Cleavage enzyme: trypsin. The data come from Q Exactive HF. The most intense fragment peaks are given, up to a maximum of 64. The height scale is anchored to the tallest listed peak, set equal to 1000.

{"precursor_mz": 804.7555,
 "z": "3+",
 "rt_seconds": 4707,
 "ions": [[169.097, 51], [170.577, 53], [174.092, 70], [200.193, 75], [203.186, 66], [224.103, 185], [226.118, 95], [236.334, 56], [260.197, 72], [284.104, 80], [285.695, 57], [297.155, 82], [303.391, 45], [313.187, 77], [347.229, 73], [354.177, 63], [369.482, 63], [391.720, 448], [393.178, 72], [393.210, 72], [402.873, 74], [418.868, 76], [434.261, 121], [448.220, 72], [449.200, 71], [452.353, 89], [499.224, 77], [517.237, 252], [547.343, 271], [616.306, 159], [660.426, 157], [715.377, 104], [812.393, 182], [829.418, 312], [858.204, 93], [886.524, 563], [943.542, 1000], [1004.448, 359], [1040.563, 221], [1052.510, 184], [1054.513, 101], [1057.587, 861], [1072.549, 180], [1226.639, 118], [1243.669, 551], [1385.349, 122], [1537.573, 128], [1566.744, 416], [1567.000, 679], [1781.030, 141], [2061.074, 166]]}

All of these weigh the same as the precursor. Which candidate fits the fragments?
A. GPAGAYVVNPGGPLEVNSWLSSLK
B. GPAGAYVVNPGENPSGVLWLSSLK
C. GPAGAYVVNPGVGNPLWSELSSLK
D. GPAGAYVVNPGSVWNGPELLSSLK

Option D.

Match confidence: 0.99
Peak identities: [(169.10, "internal-PA"), (226.12, "b3"), (260.20, "y2"), (297.16, "internal-PAGA"), (313.19, "internal-VVN"), (347.23, "y3"), (354.18, "b5"), (434.26, "y4"), (499.22, "b6-H2O"), (517.24, "b6"), (547.34, "y5"), (616.31, "b7"), (660.43, "y6"), (715.38, "b8"), (812.39, "b9-NH3"), (829.42, "b9"), (886.52, "y8"), (943.54, "y9"), (1040.56, "y10-NH3"), (1052.51, "b12-H2O"), (1057.59, "y10"), (1226.64, "y11-NH3"), (1243.67, "y11")]